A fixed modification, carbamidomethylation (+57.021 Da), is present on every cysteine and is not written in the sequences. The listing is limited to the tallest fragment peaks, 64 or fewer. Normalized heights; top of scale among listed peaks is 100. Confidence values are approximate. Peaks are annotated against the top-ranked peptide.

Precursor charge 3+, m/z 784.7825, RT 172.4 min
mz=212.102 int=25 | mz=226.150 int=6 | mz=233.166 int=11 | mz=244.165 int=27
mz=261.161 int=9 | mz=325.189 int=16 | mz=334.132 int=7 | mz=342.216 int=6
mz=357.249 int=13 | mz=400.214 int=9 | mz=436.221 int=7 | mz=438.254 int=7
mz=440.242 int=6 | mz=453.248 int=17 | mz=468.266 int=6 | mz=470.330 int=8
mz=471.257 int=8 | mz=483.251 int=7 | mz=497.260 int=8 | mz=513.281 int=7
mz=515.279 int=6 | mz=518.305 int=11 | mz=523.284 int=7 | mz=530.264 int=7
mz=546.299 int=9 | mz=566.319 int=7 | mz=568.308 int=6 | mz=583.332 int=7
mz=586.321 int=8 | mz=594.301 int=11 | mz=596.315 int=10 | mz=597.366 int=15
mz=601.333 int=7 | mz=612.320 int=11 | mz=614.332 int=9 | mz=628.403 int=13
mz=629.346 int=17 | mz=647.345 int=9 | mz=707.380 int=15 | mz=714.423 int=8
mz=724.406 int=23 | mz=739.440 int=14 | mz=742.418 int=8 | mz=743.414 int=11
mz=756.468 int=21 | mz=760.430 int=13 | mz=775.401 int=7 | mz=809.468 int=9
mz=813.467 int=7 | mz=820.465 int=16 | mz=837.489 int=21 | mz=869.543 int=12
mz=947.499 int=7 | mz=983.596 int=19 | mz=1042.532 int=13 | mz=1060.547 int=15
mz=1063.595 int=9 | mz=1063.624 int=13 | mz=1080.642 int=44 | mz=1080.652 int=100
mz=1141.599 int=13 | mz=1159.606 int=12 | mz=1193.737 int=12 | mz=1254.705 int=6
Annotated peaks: a2 = 233.166; y2 = 244.165; b2 = 261.161; int. LPN = 325.189; y3 = 357.249; int. PNIQ = 453.248; y4 = 470.330; b5 = 546.299; y11++ = 597.366; y6 = 628.403; b6 = 647.345; y7-NH3 = 739.440; b7-H2O = 742.418; y7 = 756.468; b7 = 760.430; y8 = 869.543; y9 = 983.596; b11-H2O = 1042.532; b11 = 1060.547; y10-NH3 = 1063.624; y10 = 1080.642; b12-H2O = 1141.599; b12 = 1159.606; y11 = 1193.737
Match: LFEGVTIADGGVLPNIQSALLPK
Confidence: 99%
Could also be: none close
Modifications: none
Formula: C108H178N26O32
Error: +6.6 ppm
Explained intensity: 43%
Bond coverage: 14 of 22
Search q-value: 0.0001
Measured neutral mass: 2351.326 Da
Order taken from the database: L1-F2, E3-V5, A8-G11, S18-A19, P22-K23

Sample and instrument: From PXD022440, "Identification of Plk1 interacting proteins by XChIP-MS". Derived from Xenopus laevis. Sample details: material: chromatin immunoprecipitate from sperm nuclei replicated in egg extract; extract: formaldehyde cross-linked chromatin immunoprecipitation, in-gel tryptic digest. Protease for the digest: trypsin. Data were collected on TripleTOF 4600.